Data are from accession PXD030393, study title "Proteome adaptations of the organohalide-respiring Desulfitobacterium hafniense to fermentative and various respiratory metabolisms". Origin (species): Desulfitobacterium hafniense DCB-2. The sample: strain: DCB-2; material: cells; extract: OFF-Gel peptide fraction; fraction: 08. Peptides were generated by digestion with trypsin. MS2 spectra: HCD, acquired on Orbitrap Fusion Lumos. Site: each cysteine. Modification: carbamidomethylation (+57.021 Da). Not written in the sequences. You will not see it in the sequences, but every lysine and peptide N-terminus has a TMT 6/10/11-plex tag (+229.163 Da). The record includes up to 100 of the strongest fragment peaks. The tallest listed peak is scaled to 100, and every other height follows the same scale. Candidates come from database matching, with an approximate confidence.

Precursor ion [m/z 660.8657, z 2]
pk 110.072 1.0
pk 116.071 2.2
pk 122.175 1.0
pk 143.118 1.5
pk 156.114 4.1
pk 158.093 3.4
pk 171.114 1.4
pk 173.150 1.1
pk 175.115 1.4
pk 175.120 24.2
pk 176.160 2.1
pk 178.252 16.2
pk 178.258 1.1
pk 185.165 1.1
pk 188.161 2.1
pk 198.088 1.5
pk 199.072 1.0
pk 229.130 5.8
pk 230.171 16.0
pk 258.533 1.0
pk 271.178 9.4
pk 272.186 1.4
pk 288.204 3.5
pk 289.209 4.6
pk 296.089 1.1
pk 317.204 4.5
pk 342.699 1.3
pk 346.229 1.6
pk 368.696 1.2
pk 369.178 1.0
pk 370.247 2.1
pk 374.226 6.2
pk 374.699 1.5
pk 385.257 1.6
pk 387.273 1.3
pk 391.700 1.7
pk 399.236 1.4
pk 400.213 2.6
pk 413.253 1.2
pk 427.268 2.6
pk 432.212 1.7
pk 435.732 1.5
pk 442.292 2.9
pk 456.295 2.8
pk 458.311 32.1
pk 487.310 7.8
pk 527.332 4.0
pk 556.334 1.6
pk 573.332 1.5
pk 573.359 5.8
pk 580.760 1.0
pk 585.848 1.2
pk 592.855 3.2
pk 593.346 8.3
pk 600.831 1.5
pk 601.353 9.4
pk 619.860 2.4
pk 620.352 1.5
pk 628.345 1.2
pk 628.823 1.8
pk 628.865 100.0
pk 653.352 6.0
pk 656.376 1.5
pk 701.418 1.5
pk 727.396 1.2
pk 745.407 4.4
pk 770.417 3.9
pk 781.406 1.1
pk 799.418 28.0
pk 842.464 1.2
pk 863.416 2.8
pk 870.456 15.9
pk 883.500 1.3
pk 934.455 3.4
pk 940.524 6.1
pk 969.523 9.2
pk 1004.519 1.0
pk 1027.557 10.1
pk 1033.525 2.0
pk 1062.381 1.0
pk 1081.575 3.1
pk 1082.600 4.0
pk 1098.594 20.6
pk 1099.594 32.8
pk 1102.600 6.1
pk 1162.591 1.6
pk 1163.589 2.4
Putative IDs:
* SGINM[Oxidation]DAVLR, probability 99%
Formula: C52[13C]4H98N15[15N]O18S
Theoretical neutral mass: 1319.7070 Da
Error: +7.4 ppm
Organism: Desulfitobacterium hafniense
Residues whose order the peaks leave open: M5-D6
Matched peaks:
175.120 y1 +R
288.204 y2 +L
387.273 y3 +V
458.311 y4 +A
1004.519 y9
317.204 b1 +S
374.226 b2 +G
487.310 b3 +I
601.353 b4 +N
863.416 b6 +M[Oxidation]D
934.455 b7 +A
1033.525 b8 +V
158.093 y1-NH3
271.178 y2-NH3
370.247 y3-NH3
656.376 y6-CH4SO
770.417 y7-CH4SO
883.500 y8-CH4SO
940.524 y9-CH4SO
799.418 b6-CH4SO
870.456 b7-CH4SO
969.523 b8-CH4SO
289.209 a1
346.229 a2
573.359 a4
628.865 precursor-CH4SO 2+
230.171 cleaved tag